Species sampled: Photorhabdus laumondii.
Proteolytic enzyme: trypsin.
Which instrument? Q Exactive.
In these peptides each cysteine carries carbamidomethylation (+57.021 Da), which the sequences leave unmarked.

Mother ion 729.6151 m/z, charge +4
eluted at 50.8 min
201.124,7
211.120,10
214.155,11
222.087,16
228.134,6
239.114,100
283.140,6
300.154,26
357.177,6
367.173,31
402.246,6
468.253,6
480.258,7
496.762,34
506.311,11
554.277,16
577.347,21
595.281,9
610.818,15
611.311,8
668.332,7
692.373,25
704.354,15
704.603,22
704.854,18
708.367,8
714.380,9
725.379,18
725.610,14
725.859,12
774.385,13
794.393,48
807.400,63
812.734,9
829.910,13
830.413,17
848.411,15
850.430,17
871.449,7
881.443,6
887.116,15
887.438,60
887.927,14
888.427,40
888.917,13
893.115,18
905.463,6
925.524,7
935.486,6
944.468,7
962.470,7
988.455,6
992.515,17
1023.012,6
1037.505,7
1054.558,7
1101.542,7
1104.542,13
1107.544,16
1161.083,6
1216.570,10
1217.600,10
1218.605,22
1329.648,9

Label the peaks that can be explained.
y4 506.311
y5 577.347
y6 692.373
y7 807.400
y8 935.486
y8^2 468.253
y9 992.515
y9^2 496.762
y10 1107.544
y10^2 554.277
y11^2 610.818
y12^2 668.332
y16^2 888.427
y18^2 1023.012
y19^2 1104.542
y20^2 1161.083
y20^3 774.385
y21^2 1218.605
y21^3 812.734
y22^3 850.430
y23^3 893.115
y24^4 704.354
b2 239.114
b3 367.173
b4 480.258
b5 595.281
b6 708.367
b14^2 848.411
b16^2 962.470
a2 211.120
internal-QLD 357.177
y11^2 isotope 611.311
y24^4 isotope 704.603
y24^4 2nd isotope 704.854
y16^2 isotope 888.917

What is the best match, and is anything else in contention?
THQLDIYIRPPMDDIDGKDDAFIAR
Confidence in the match: 99%